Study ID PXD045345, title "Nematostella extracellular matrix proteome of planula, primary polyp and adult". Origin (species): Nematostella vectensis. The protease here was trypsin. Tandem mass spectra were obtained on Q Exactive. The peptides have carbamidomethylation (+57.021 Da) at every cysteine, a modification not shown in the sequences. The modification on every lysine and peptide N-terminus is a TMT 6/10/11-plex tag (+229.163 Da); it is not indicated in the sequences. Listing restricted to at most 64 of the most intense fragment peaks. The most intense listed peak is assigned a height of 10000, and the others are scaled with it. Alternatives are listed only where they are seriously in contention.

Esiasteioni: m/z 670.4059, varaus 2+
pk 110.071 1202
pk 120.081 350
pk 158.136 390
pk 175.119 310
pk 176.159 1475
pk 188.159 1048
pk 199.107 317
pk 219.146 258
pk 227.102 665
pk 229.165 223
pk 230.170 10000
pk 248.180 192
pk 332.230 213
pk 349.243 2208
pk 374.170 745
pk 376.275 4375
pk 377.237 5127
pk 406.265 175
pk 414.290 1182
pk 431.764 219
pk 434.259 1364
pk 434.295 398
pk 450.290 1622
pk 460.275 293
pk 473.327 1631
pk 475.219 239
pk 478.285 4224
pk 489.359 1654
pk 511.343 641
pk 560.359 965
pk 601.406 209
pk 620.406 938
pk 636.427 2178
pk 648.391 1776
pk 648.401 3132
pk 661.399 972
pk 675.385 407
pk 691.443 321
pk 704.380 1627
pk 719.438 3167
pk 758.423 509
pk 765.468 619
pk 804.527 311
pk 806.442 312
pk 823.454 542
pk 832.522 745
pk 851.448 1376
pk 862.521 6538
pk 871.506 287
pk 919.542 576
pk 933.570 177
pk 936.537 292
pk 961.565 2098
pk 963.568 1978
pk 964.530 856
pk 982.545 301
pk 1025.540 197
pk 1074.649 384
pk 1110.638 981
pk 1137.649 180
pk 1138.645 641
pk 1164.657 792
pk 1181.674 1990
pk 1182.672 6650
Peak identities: y1 +K 376.28, y2 +L 489.36, y3 +F 636.43, y4 +E 765.47, y5 +P 862.52, y5²⁺ 431.76, y6 +T 963.57, b1 +F 377.24, b2 +T 478.29, b4 +PE 704.38, b5 +F 851.45, b6 +L 964.53, b2-H2O 460.28, a1 349.24, a2 450.29, a5 823.45, a6 936.54, precursor-H2O²⁺ 661.40, int(TP) 199.11, int(PE) 227.10, int(PEF) 374.17, int(TPEF) 475.22, immonium F 120.08, whole tag 230.17
Proposed sequence: FTPEFLK (high)
Mods: only the fixed ones
Molecular formula: C60[13C]8H104N10[15N]2O15
Theoretical neutral mass: 1338.7953 Da
Protein match: GMP phosphodiesterase delta subunit domain-containing protein (NEMVEDRAFT_v1g179537, A7RLW3)
Residues: 116-122
Precursor neutral mass: 1338.797 Da
Order taken from the database: none